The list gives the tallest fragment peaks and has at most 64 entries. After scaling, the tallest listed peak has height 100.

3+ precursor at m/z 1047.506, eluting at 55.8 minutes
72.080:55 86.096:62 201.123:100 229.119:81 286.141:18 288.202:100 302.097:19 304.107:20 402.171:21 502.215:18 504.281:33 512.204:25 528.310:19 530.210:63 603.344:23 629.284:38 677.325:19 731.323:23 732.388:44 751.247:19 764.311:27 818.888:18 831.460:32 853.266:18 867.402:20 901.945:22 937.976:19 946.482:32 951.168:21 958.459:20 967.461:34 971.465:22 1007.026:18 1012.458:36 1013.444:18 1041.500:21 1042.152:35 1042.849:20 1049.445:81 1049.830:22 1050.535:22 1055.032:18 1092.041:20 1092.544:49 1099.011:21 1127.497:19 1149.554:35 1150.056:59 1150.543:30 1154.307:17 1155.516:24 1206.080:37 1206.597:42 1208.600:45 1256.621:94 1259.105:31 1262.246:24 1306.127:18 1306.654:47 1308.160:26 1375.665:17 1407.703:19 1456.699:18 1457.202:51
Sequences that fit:
#1 VEGDEVTIDGNHPLAGESLNFDVEVTDIR	very strong
Theoretical neutral mass: 3139.4946 Da; Share of listed intensity explained: 61%; Backbone bonds with an ion: 16 of 28; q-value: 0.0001; Protein: Peptidyl-prolyl cis-trans isomerase (MEALZ_3536, G4SVW3); Observed mass: 3139.496 Da; Residues whose order the peaks leave open: V1-E2, D4-E5, G10-H12, P13-E17, S18-L19, N20-F21, T26-D27, I28-R29
Annotation: 288.202: y2, 504.281: y4, 603.344: y5, 732.388: y6, 831.460: y7, 946.482: y8, 1407.703: y12, 937.976: y17++, 1092.041: y20++, 1149.554: y21++, 1206.080: y22++, 1256.621: y23++, 1456.699: y27++, 971.465: y27+++, 229.119: b2, 286.141: b3, 530.210: b5, 629.284: b6, 867.402: b17++, 967.461: b19++, 1155.516: b22++, 1055.032: y19-NH3++, 512.204: b5-H2O, 958.459: b19-H2O++, 201.123: a2, 502.215: a5, 1041.500: prec-H2O+++, 302.097: int. EGD, 72.080: Imm-V, 86.096: Imm-L/I, 1092.544: y20++ isotope, 1150.056: y21++ isotope, 1457.202: y27++ isotope

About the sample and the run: Sample origin: Methylotuvimicrobium alcaliphilum 20Z. The study asks how a Methylotuvimicrobium alcaliphilum strain adapted by laboratory evolution to tolerate rhamnolipids differs from its parent when grown on methane without rhamnolipids. The wild-type and adapted (DASS) strains were grown in triplicate in Pi medium under methane–air, and cells were harvested at 24 and 48 h for whole-proteome analysis. Proteomic results were combined with metabolite and fatty acid measurements. The protease used was trypsin. Spectra were acquired on 6550 iFunnel Q-TOF LC/MS.